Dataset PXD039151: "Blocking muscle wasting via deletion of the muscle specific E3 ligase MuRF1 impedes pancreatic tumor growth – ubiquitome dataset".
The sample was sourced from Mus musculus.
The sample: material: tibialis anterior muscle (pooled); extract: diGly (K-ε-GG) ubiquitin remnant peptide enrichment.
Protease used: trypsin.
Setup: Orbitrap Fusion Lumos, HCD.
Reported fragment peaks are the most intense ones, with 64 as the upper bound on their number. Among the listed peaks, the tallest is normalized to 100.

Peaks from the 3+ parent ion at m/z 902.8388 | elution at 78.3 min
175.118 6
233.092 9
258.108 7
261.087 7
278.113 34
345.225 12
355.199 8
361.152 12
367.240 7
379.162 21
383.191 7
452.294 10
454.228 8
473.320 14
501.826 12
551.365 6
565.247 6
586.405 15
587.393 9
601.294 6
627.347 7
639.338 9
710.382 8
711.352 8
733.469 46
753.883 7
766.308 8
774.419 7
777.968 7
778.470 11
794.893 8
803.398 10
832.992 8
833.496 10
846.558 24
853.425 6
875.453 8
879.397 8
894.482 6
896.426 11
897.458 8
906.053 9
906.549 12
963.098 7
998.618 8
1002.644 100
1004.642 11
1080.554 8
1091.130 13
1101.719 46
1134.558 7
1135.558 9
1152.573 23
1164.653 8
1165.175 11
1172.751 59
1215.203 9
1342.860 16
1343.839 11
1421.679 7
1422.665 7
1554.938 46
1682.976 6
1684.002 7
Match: YNTFGEALKQPDGIAVVGIFLKIGR (firm)
Modifications: none
Chemical formula: C126H200N32O34
Precursor error: +1.5 ppm
Intensity explained: 79%
Backbone bonds with an ion: 18 of 24
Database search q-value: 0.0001
Stretches of unproven order: Y1-N2, G5-L8, P11-D12, I23-G24
Peak assignments:
175.118 6 y1
233.092 9 ?
258.108 7 GEA internal
261.087 7 b2-NH3
278.113 34 b2
345.225 12 y3
355.199 8 ?
361.152 12 b3-H2O
367.240 7 y6++
379.162 21 b3
383.191 7 PDGI internal
452.294 10 y8++
454.228 8 PDGIA internal
473.320 14 y4
501.826 12 y9++
551.365 6 y10++
565.247 6 b5-H2O
586.405 15 y5
587.393 9 ?
601.294 6 ?
627.347 7 ?
639.338 9 ?
710.382 8 ?
711.352 8 ?
733.469 46 y6
753.883 7 ?
766.308 8 b7-NH3
774.419 7 ?
777.968 7 y15++
778.470 11 y15++ isotope
794.893 8 b15-NH3++
803.398 10 b15++
832.992 8 y16-H2O++
833.496 10 y16-NH3++
846.558 24 y7
853.425 6 ?
875.453 8 ?
879.397 8 b8-NH3
894.482 6 ?
896.426 11 b8
897.458 8 ?
906.053 9 y17++
906.549 12 y17++ isotope
963.098 7 ?
998.618 8 ?
1002.644 100 y9
1004.642 11 ?
1080.554 8 ?
1091.130 13 y21++
1101.719 46 y10
1134.558 7 b10-H2O
1135.558 9 b10-NH3
1152.573 23 b10
1164.653 8 ?
1165.175 11 ?
1172.751 59 y11
1215.203 9 y23++
1342.860 16 y13
1343.839 11 ?
1421.679 7 b13
1422.665 7 ?
1554.938 46 y15
1682.976 6 y16
1684.002 7 ?